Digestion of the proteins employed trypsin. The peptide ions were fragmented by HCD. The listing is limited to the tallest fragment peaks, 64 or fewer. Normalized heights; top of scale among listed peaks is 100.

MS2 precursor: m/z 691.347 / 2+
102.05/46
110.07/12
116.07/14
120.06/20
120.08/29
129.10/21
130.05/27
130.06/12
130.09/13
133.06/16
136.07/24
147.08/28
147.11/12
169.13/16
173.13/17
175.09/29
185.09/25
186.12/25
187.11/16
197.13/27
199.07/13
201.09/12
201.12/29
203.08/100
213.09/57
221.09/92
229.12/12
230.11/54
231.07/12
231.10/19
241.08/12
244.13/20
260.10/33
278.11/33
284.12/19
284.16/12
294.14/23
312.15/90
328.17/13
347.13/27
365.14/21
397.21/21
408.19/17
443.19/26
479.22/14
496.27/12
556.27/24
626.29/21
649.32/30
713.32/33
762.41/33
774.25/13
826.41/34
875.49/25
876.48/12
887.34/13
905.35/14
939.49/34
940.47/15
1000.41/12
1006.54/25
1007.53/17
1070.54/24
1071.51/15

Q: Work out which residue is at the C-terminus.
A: Lysine, written K.

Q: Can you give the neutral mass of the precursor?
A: 1380.679 Da, calculated as (m/z − 1.00728) × 2.

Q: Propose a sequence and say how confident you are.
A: DPVMLLSFANM[Oxidation]K
Probability correct: 99%
Alternative assignments: none in contention

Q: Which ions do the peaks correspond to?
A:
147.11 y1
294.14 y2
408.19 y3
479.22 y4
626.29 y5
713.32 y6
826.41 y7
939.49 y8
1070.54 y9
213.09 b2
312.15 b3
443.19 b4
556.27 b5
129.10 y1-H2O
130.09 y1-NH3
649.32 y6-CH4SO
762.41 y7-CH4SO
875.49 y8-CH4SO
1071.51 b10-NH3
185.09 a2
284.16 a3
328.17 internal PVM
120.08 imm(F)

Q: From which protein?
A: DUF4250 domain-containing protein (GXM18_19315, A0ABX6JGS0), residues 5 to 16.

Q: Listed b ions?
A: b2, b3, b4 and b5.

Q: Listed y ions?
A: y1, y2, y3, y4, y5, y6, y7, y8 and y9.

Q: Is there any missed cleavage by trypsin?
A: Count: 0.